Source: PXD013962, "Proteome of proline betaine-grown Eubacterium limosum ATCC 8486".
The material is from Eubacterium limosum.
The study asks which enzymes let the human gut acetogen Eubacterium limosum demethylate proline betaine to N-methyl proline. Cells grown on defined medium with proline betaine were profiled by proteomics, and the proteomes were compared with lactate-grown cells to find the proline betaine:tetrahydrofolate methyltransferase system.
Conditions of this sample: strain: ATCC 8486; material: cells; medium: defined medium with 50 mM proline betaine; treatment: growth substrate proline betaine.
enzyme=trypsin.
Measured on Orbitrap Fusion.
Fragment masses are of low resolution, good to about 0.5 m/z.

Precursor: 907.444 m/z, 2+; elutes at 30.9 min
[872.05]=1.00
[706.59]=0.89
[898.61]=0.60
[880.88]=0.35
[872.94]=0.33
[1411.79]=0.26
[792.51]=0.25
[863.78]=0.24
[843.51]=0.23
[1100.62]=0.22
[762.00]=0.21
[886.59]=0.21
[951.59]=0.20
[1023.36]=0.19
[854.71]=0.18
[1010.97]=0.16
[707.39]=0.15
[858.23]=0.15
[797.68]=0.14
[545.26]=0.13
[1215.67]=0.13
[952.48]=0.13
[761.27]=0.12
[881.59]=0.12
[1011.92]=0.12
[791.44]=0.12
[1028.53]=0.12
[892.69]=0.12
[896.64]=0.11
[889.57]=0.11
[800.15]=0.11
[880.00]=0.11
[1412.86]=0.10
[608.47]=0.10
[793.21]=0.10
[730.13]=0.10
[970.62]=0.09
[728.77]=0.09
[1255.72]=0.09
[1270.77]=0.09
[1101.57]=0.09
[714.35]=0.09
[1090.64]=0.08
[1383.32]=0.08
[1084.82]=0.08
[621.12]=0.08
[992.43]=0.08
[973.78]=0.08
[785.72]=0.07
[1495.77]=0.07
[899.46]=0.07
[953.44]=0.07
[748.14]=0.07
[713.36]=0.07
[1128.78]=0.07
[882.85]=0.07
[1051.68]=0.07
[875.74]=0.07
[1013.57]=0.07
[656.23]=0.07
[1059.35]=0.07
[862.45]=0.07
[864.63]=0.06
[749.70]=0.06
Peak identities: 545.26 y5, 608.47 y11^2+, 706.59 y13^2+, 714.35 b7, 791.44 y7, 792.51 y15^2+, 858.23 y16^2+, 898.61 precursor-18^2+, 1023.36 b10, 1100.62 y10, 1101.57 y10 isotope, 1215.67 y11, 1411.79 y13, 1412.86 y13 isotope, 1495.77 b14
Best candidate: VMGDPVDGHDFVLLGDK, confident, 99%
Modifications: none; Taxon: Eubacterium limosum; Measured neutral mass: 1812.873 Da; Order taken from the database: G3-D4, P5-V6, G8-D10, F11-V12, G15-K17